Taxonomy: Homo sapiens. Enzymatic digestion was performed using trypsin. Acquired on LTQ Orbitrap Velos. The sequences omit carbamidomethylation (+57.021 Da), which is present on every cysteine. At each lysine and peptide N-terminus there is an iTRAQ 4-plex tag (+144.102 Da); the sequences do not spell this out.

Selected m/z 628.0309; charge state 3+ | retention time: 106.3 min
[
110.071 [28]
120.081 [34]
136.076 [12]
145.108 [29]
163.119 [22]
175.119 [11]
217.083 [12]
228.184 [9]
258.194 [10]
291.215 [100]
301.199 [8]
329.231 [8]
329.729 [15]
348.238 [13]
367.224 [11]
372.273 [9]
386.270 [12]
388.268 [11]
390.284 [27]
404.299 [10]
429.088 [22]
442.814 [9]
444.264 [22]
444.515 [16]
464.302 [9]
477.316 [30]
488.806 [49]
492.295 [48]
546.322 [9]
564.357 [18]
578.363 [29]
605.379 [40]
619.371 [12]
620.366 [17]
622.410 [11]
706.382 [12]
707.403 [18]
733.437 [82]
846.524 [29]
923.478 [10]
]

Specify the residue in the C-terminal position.
Lysine (K)

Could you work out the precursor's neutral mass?
Evaluating 3 × (m/z − 1.00728) gives 1881.071 Da.

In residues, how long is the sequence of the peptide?
14 residues long.

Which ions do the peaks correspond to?
imm. Y = 136.076, intact tag = 145.108, SE internal = 217.083, b1 = 258.194, y1 = 291.215, b2 = 329.231, y2-H2O = 372.273, y2 = 390.284, a3 = 464.302, y3 = 477.316, b3 = 492.295, y4 = 578.363, b4 = 605.379, y5 = 707.403, b5 = 733.437, b6 = 846.524, y7 = 923.478

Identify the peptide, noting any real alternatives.
1. LAYLQILSEETSVK (99%)

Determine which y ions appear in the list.
y1, y2, y3, y4, y5 and y7.

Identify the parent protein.
Interferon-induced, double-stranded RNA-activated protein kinase (EIF2AK2, P19525), residues 160 to 173.